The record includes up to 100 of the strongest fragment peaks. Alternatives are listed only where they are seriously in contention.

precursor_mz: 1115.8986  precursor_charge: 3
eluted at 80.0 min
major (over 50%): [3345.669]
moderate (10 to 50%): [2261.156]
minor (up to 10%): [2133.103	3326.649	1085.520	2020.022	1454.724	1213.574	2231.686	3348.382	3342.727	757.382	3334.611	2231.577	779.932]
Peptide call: SLAEVANQLLDRFTFEGQIQPDDQDNLLR - low
Neutral mass: 3344.674 Da
Annotated peaks: 1085.520: y9+; 1213.574: y10+; 1454.724: y12+; 2020.022: b18+; 2133.103: b19+; 2261.156: b20+; 3345.669: precursor+

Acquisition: Origin (species): Bos taurus. Sample details: material: feces; setting: rewilded free-ranging herd, forest and coastal foraging; extract: microbial cell protein, in-gel tryptic digest. Enzyme used for proteolysis: trypsin. Source instrument: timsTOF Pro.